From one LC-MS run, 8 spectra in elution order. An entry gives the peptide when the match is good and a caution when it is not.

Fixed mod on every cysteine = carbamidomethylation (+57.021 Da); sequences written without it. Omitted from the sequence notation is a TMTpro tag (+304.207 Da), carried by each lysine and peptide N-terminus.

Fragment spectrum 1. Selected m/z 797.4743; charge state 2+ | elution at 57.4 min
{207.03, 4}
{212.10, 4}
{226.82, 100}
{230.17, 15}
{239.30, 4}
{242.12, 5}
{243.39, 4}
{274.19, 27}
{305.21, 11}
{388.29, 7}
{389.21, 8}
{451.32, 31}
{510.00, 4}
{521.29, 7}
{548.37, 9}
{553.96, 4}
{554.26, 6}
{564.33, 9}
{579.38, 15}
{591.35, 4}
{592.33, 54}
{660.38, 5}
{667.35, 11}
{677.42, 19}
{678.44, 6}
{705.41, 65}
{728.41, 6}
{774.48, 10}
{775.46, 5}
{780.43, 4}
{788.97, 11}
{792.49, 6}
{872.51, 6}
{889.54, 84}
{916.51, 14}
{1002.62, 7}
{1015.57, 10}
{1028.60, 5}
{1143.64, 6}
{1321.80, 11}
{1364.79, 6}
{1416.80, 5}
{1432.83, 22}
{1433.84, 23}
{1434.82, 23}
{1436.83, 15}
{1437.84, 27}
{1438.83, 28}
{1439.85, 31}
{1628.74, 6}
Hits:
#1 S(+27.99)TALPNVQK [55%]
#2 ST(+27.99)ALPNVQK [35%]
Source protein: Large ribosomal subunit protein bL28 (rpmB, A0A1Z3NAV2); Measured neutral mass: 1592.934 Da
Identified fragments for the leading candidate:
{207.03, 4} <none>
{212.10, 4} <internal-PN>
{226.82, 100} <none>
{230.17, 15} <none>
{239.30, 4} <none>
{242.12, 5} <none>
{243.39, 4} <none>
{274.19, 27} <none>
{305.21, 11} <intact tag>
{388.29, 7} <none>
{389.21, 8} <none>
{451.32, 31} <y1>
{510.00, 4} <none>
{521.29, 7} <b2>
{548.37, 9} <none>
{553.96, 4} <none>
{554.26, 6} <none>
{564.33, 9} <a3>
{579.38, 15} <y2>
{591.35, 4} <none>
{592.33, 54} <b3>
{660.38, 5} <none>
{667.35, 11} <none>
{677.42, 19} <a4>
{678.44, 6} <y3>
{705.41, 65} <b4>
{728.41, 6} <none>
{774.48, 10} <y4-18>
{775.46, 5} <y4-17>
{780.43, 4} <none>
{788.97, 11} <none>
{792.49, 6} <y4>
{872.51, 6} <y5-17>
{889.54, 84} <y5>
{916.51, 14} <b6>
{1002.62, 7} <y6>
{1015.57, 10} <b7>
{1028.60, 5} <none>
{1143.64, 6} <b8>
{1321.80, 11} <none>
{1364.79, 6} <none>
{1416.80, 5} <none>
{1432.83, 22} <none>
{1433.84, 23} <none>
{1434.82, 23} <none>
{1436.83, 15} <none>
{1437.84, 27} <none>
{1438.83, 28} <none>
{1439.85, 31} <none>
{1628.74, 6} <none>

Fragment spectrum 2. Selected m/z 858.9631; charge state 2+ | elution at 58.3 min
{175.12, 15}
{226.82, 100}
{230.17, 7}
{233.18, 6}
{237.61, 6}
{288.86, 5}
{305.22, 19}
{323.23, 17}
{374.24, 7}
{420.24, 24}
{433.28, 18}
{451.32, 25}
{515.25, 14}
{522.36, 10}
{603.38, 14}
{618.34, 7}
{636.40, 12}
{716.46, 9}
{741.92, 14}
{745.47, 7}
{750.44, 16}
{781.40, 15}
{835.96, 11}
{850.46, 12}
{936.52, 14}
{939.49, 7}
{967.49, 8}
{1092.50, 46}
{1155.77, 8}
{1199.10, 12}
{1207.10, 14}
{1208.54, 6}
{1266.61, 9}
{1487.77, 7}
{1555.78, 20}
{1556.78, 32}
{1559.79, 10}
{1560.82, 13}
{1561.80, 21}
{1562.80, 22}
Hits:
#1 S(+27.99)PTYWNNAK [85%]
Precursor mass error: -0.7 ppm; Measured neutral mass: 1715.912 Da; Order not fixed by the main ion series: P2-T3
Identified fragments:
{175.12, 15} <none>
{226.82, 100} <none>
{230.17, 7} <none>
{233.18, 6} <none>
{237.61, 6} <none>
{288.86, 5} <none>
{305.22, 19} <intact tag>
{323.23, 17} <none>
{374.24, 7} <none>
{420.24, 24} <b1>
{433.28, 18} <none>
{451.32, 25} <y1>
{515.25, 14} <none>
{522.36, 10} <y2>
{603.38, 14} <none>
{618.34, 7} <b3>
{636.40, 12} <y3>
{716.46, 9} <none>
{741.92, 14} <none>
{745.47, 7} <none>
{750.44, 16} <y4>
{781.40, 15} <b4>
{835.96, 11} <none>
{850.46, 12} <parent-17(2+)>
{936.52, 14} <y5>
{939.49, 7} <a5>
{967.49, 8} <b5>
{1092.50, 46} <none>
{1155.77, 8} <none>
{1199.10, 12} <none>
{1207.10, 14} <none>
{1208.54, 6} <none>
{1266.61, 9} <b8>
{1487.77, 7} <none>
{1555.78, 20} <none>
{1556.78, 32} <none>
{1559.79, 10} <none>
{1560.82, 13} <none>
{1561.80, 21} <none>
{1562.80, 22} <none>

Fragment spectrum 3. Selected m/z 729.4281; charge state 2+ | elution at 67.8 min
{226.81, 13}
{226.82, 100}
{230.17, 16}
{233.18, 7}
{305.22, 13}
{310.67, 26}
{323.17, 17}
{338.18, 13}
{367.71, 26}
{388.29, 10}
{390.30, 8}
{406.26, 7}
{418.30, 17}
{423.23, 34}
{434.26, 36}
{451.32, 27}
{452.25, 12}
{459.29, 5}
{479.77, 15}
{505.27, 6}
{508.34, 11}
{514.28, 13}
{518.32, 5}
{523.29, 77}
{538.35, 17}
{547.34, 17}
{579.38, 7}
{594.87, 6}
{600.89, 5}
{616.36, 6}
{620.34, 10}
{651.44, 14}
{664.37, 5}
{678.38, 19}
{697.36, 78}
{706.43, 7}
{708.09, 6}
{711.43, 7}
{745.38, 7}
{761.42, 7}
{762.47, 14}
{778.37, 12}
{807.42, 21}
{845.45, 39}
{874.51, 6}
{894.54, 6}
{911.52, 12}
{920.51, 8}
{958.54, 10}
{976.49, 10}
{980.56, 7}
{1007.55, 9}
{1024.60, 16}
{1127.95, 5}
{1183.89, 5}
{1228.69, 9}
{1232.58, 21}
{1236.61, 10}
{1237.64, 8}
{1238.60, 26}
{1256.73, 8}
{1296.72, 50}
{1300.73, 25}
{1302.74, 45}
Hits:
#1 ELMT(+27.99)ISK [90%]
Precursor mass error: -2.7 ppm; Measured neutral mass: 1456.842 Da; Order not fixed by the main ion series: none
Identified fragments:
{226.81, 13} <none>
{226.82, 100} <none>
{230.17, 16} <none>
{233.18, 7} <none>
{305.22, 13} <intact tag>
{310.67, 26} <none>
{323.17, 17} <none>
{338.18, 13} <none>
{367.71, 26} <none>
{388.29, 10} <none>
{390.30, 8} <none>
{406.26, 7} <a1>
{418.30, 17} <none>
{423.23, 34} <none>
{434.26, 36} <b1>
{451.32, 27} <y1>
{452.25, 12} <none>
{459.29, 5} <none>
{479.77, 15} <none>
{505.27, 6} <none>
{508.34, 11} <none>
{514.28, 13} <none>
{518.32, 5} <none>
{523.29, 77} <none>
{538.35, 17} <y2>
{547.34, 17} <b2>
{579.38, 7} <none>
{594.87, 6} <none>
{600.89, 5} <none>
{616.36, 6} <none>
{620.34, 10} <none>
{651.44, 14} <y3>
{664.37, 5} <none>
{678.38, 19} <b3>
{697.36, 78} <none>
{706.43, 7} <none>
{708.09, 6} <none>
{711.43, 7} <none>
{745.38, 7} <none>
{761.42, 7} <none>
{762.47, 14} <y4-18>
{778.37, 12} <none>
{807.42, 21} <b4>
{845.45, 39} <none>
{874.51, 6} <none>
{894.54, 6} <none>
{911.52, 12} <y5>
{920.51, 8} <b5>
{958.54, 10} <none>
{976.49, 10} <none>
{980.56, 7} <none>
{1007.55, 9} <b6>
{1024.60, 16} <y6>
{1127.95, 5} <none>
{1183.89, 5} <none>
{1228.69, 9} <none>
{1232.58, 21} <none>
{1236.61, 10} <none>
{1237.64, 8} <none>
{1238.60, 26} <none>
{1256.73, 8} <none>
{1296.72, 50} <none>
{1300.73, 25} <none>
{1302.74, 45} <none>

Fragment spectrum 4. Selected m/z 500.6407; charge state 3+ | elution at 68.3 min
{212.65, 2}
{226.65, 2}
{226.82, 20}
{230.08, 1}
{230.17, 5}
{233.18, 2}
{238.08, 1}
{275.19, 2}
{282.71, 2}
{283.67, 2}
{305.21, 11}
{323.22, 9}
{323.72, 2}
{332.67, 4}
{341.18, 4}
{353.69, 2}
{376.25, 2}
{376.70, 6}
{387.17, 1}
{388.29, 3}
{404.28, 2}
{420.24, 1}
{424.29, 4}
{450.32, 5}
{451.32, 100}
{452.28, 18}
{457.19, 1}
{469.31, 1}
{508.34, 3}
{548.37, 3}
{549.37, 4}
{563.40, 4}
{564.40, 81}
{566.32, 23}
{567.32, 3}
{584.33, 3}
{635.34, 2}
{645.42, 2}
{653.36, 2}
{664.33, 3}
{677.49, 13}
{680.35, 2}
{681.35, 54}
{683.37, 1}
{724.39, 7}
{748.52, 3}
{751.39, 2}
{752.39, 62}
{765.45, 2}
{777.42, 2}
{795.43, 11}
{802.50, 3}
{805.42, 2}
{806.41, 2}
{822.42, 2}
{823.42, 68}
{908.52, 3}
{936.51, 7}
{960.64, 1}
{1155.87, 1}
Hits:
#1 FNN(+0.98)AAIIK [99%]
Precursor mass error: -0.1 ppm; Measured neutral mass: 1498.900 Da; Order not fixed by the main ion series: none
Identified fragments:
{212.65, 2} <none>
{226.65, 2} <none>
{226.82, 20} <none>
{230.08, 1} <internal-NN(+0.98)>
{230.17, 5} <none>
{233.18, 2} <none>
{238.08, 1} <none>
{275.19, 2} <none>
{282.71, 2} <y2(2+)>
{283.67, 2} <none>
{305.21, 11} <intact tag>
{323.22, 9} <none>
{323.72, 2} <none>
{332.67, 4} <none>
{341.18, 4} <none>
{353.69, 2} <none>
{376.25, 2} <none>
{376.70, 6} <none>
{387.17, 1} <none>
{388.29, 3} <none>
{404.28, 2} <none>
{420.24, 1} <none>
{424.29, 4} <a1>
{450.32, 5} <none>
{451.32, 100} <y1>
{452.28, 18} <b1>
{457.19, 1} <none>
{469.31, 1} <none>
{508.34, 3} <none>
{548.37, 3} <none>
{549.37, 4} <none>
{563.40, 4} <none>
{564.40, 81} <y2>
{566.32, 23} <b2>
{567.32, 3} <none>
{584.33, 3} <none>
{635.34, 2} <none>
{645.42, 2} <none>
{653.36, 2} <none>
{664.33, 3} <b3-17>
{677.49, 13} <y3>
{680.35, 2} <none>
{681.35, 54} <b3>
{683.37, 1} <none>
{724.39, 7} <a4>
{748.52, 3} <y4>
{751.39, 2} <none>
{752.39, 62} <b4>
{765.45, 2} <none>
{777.42, 2} <none>
{795.43, 11} <a5>
{802.50, 3} <none>
{805.42, 2} <none>
{806.41, 2} <none>
{822.42, 2} <none>
{823.42, 68} <b5>
{908.52, 3} <a6>
{936.51, 7} <b6>
{960.64, 1} <none>
{1155.87, 1} <none>

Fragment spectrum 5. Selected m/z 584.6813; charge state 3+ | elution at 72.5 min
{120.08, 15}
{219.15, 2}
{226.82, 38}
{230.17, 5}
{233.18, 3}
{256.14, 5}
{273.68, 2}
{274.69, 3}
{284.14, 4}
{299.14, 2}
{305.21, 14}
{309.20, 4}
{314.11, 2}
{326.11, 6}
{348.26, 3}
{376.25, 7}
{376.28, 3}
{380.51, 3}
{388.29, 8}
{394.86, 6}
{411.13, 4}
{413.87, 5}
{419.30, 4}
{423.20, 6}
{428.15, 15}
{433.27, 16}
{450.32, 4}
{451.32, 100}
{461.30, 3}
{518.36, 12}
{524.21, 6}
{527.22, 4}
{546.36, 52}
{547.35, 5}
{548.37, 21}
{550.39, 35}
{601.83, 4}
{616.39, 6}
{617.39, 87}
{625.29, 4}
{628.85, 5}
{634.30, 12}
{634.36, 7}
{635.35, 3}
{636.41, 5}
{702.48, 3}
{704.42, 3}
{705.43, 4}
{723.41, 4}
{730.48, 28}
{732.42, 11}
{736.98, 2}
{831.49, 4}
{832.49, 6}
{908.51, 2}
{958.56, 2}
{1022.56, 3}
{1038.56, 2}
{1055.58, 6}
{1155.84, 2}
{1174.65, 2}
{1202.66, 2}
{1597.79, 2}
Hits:
#1 AGIALND(-18.01)NFVK [85%]
Precursor mass error: -0.4 ppm; Measured neutral mass: 1751.022 Da; Order not fixed by the main ion series: D7-N8
Identified fragments:
{120.08, 15} <imm F>
{219.15, 2} <none>
{226.82, 38} <none>
{230.17, 5} <none>
{233.18, 3} <none>
{256.14, 5} <none>
{273.68, 2} <none>
{274.69, 3} <none>
{284.14, 4} <none>
{299.14, 2} <none>
{305.21, 14} <intact tag>
{309.20, 4} <none>
{314.11, 2} <none>
{326.11, 6} <internal-ND(-18.01)N>
{348.26, 3} <a1>
{376.25, 7} <b1>
{376.28, 3} <none>
{380.51, 3} <none>
{388.29, 8} <none>
{394.86, 6} <none>
{411.13, 4} <none>
{413.87, 5} <none>
{419.30, 4} <none>
{423.20, 6} <none>
{428.15, 15} <none>
{433.27, 16} <b2>
{450.32, 4} <none>
{451.32, 100} <y1>
{461.30, 3} <none>
{518.36, 12} <a3>
{524.21, 6} <none>
{527.22, 4} <none>
{546.36, 52} <b3>
{547.35, 5} <none>
{548.37, 21} <none>
{550.39, 35} <y2>
{601.83, 4} <none>
{616.39, 6} <none>
{617.39, 87} <b4>
{625.29, 4} <none>
{628.85, 5} <none>
{634.30, 12} <none>
{634.36, 7} <none>
{635.35, 3} <none>
{636.41, 5} <none>
{702.48, 3} <a5>
{704.42, 3} <none>
{705.43, 4} <none>
{723.41, 4} <none>
{730.48, 28} <b5>
{732.42, 11} <none>
{736.98, 2} <none>
{831.49, 4} <none>
{832.49, 6} <none>
{908.51, 2} <y5>
{958.56, 2} <none>
{1022.56, 3} <y6>
{1038.56, 2} <b8-17>
{1055.58, 6} <b8>
{1155.84, 2} <none>
{1174.65, 2} <a9>
{1202.66, 2} <b9>
{1597.79, 2} <none>

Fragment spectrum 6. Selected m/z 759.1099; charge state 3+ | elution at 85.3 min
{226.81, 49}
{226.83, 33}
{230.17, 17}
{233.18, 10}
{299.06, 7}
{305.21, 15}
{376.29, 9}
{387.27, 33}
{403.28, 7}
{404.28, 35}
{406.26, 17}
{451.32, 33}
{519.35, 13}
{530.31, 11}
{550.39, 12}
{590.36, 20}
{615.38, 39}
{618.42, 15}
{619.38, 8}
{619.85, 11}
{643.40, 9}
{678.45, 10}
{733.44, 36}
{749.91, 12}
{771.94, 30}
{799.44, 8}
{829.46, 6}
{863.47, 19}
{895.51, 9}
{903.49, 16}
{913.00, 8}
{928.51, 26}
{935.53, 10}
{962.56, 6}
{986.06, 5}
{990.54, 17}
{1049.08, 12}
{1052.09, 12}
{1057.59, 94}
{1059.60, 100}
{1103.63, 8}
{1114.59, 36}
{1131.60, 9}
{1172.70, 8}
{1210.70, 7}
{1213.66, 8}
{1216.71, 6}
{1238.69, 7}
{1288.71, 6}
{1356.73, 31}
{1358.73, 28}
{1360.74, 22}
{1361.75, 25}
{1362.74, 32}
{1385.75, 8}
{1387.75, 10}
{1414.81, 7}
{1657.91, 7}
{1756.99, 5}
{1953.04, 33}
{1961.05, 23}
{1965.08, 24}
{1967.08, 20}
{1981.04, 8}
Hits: unidentified
Measured neutral mass: 2274.308 Da

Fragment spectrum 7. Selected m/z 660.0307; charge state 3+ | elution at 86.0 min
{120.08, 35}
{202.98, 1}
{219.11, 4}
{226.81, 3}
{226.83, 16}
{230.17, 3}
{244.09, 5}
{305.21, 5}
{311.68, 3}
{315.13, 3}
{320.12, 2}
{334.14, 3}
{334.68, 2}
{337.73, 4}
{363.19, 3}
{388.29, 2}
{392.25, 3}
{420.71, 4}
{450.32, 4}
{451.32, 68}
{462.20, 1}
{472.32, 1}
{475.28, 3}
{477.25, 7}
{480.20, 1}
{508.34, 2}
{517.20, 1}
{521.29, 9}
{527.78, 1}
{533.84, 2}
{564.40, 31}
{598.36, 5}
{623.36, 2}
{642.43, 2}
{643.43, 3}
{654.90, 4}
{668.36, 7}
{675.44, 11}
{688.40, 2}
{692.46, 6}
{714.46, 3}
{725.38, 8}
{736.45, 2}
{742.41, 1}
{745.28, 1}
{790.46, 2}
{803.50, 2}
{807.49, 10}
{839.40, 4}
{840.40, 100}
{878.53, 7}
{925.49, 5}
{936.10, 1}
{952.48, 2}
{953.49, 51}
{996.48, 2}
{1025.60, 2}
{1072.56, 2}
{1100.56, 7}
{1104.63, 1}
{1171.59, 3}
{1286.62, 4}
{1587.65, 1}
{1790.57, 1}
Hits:
#1 ST(+27.99)FGDLFADQLK [85%]
#2 S(+27.99)TFGDLFADQLK [5%]
Precursor mass error: -0.1 ppm; Source protein: Small ribosomal subunit protein bS1 (rpsA, Q6MP05); Measured neutral mass: 1977.070 Da; Order not fixed by the main ion series: none
Identified fragments for the leading candidate:
{120.08, 35} <imm F>
{202.98, 1} <none>
{219.11, 4} <internal-FA>
{226.81, 3} <none>
{226.83, 16} <none>
{230.17, 3} <none>
{244.09, 5} <internal-DQ>
{305.21, 5} <intact tag>
{311.68, 3} <none>
{315.13, 3} <internal-ADQ>
{320.12, 2} <internal-FGD>
{334.14, 3} <internal-T(+27.99)FG>
{334.68, 2} <none>
{337.73, 4} <none>
{363.19, 3} <none>
{388.29, 2} <none>
{392.25, 3} <b1>
{420.71, 4} <none>
{450.32, 4} <none>
{451.32, 68} <y1>
{462.20, 1} <internal-FADQ>
{472.32, 1} <none>
{475.28, 3} <none>
{477.25, 7} <none>
{480.20, 1} <none>
{508.34, 2} <none>
{517.20, 1} <none>
{521.29, 9} <b2>
{527.78, 1} <none>
{533.84, 2} <none>
{564.40, 31} <y2>
{598.36, 5} <none>
{623.36, 2} <none>
{642.43, 2} <none>
{643.43, 3} <none>
{654.90, 4} <none>
{668.36, 7} <b3>
{675.44, 11} <y3-17>
{688.40, 2} <none>
{692.46, 6} <y3>
{714.46, 3} <none>
{725.38, 8} <b4>
{736.45, 2} <none>
{742.41, 1} <none>
{745.28, 1} <none>
{790.46, 2} <y4-17>
{803.50, 2} <none>
{807.49, 10} <y4>
{839.40, 4} <none>
{840.40, 100} <b5>
{878.53, 7} <y5>
{925.49, 5} <a6>
{936.10, 1} <none>
{952.48, 2} <none>
{953.49, 51} <b6>
{996.48, 2} <none>
{1025.60, 2} <y6>
{1072.56, 2} <a7>
{1100.56, 7} <b7>
{1104.63, 1} <none>
{1171.59, 3} <b8>
{1286.62, 4} <b9>
{1587.65, 1} <none>
{1790.57, 1} <none>

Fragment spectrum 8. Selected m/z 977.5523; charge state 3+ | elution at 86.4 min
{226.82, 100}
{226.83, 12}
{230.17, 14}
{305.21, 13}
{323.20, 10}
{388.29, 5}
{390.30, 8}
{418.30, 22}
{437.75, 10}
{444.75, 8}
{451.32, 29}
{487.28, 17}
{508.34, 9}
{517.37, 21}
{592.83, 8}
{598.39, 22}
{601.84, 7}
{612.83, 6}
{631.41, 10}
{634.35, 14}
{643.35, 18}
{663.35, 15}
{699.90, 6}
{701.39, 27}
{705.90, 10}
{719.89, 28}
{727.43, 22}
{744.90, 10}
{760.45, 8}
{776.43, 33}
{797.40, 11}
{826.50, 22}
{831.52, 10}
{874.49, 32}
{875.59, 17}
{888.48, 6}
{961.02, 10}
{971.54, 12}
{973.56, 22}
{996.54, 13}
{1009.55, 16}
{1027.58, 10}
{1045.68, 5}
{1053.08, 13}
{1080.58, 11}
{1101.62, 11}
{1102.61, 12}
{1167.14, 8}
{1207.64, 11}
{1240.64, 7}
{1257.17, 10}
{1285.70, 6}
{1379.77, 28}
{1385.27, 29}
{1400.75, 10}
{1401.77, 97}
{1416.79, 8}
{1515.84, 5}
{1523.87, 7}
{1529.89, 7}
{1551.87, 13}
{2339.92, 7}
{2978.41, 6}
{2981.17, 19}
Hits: no peptide assigned
Measured neutral mass: 2929.635 Da

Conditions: Enzyme used for proteolysis: trypsin. The peptides were measured on Orbitrap Fusion Lumos.